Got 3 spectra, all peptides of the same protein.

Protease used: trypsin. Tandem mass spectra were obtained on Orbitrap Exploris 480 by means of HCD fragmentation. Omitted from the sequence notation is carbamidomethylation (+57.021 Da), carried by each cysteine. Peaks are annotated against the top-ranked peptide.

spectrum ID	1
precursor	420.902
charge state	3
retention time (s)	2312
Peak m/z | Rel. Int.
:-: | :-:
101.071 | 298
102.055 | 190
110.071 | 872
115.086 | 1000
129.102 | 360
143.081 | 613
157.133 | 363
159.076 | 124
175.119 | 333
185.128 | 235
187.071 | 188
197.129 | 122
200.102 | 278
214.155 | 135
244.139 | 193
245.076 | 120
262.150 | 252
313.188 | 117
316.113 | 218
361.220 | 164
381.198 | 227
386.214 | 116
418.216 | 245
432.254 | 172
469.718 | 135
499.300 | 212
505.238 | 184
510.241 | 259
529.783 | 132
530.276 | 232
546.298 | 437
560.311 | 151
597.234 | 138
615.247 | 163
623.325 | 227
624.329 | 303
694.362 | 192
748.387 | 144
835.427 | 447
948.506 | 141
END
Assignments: 101.07 [Imm-Q] | 157.13 [a2] | 175.12 [y1] | 185.13 [b2] | 313.19 [b3] | 418.22 [y8^2] | 529.78 [y10-H2O^2] | 530.28 [y10-NH3^2] | 560.31 [y5] | 748.39 [y7] | 835.43 [y8] | 948.51 [y9]
Top hit: LAQISSTDAAKR - 0.99

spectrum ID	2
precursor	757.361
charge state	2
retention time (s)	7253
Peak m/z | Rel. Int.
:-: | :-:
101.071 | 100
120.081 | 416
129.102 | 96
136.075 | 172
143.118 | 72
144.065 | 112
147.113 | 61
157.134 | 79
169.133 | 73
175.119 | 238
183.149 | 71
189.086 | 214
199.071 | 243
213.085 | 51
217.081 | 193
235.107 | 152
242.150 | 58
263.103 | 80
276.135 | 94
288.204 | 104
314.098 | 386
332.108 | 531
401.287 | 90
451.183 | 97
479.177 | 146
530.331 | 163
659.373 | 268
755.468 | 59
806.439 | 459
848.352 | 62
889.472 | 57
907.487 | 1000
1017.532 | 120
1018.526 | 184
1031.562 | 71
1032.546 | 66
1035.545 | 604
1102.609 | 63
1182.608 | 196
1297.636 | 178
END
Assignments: 101.07 [Imm-Q] | 120.08 [Imm-F] | 175.12 [y1] | 189.09 [a2] | 199.07 [b2-H2O] | 217.08 [b2] | 235.11 [internal DF-CO] | 263.10 [internal DF] | 276.14 [internal FQ] | 288.20 [y2] | 314.10 [b3-H2O] | 332.11 [b3] | 401.29 [y3] | 451.18 [a4] | 479.18 [b4] | 530.33 [y4] | 659.37 [y5] | 806.44 [y6] | 889.47 [y7-H2O] | 907.49 [y7] | 1017.53 [y8-H2O] | 1018.53 [y8-NH3] | 1035.55 [y8] | 1182.61 [y9] | 1297.64 [y10]
Top hit: DTDFQTFEELIR - 0.99

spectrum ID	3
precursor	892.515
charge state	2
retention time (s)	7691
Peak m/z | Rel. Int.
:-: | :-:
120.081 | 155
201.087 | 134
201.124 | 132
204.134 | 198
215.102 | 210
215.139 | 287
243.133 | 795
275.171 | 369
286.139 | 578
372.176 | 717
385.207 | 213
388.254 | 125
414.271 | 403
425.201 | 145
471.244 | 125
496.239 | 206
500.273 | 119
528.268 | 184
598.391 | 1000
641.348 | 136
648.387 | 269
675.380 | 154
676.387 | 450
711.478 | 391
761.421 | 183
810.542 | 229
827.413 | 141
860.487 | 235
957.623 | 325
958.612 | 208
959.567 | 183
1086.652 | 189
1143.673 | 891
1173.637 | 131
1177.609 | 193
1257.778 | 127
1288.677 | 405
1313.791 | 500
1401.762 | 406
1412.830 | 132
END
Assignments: 120.08 [Imm-F] | 204.13 [y2] | 215.14 [a2] | 243.13 [b2] | 275.17 [y3] | 372.18 [b3] | 388.25 [y4] | 471.24 [b4] | 500.27 [a5] | 528.27 [b5] | 598.39 [y6] | 641.35 [b6] | 648.39 [y13-H2O^2] | 711.48 [y7] | 810.54 [y8] | 827.41 [b8] | 1086.65 [y10] | 1143.67 [y11] | 1313.79 [y13]
Top hit: LEEVGLGEFVLPLLAGK - 0.99
Apparently also in the isolation window: VDAVIDDVVVLSEWVK (2+), giving 215.10 [b2] | 286.14 [b3] | 385.21 [b4] | 761.42 [y6] | 860.49 [y7] | 1288.68 [y11] | 1401.76 [y12]

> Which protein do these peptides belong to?
Uncharacterized protein (RL2132, Q1MHD9, Rhizobium johnstonii).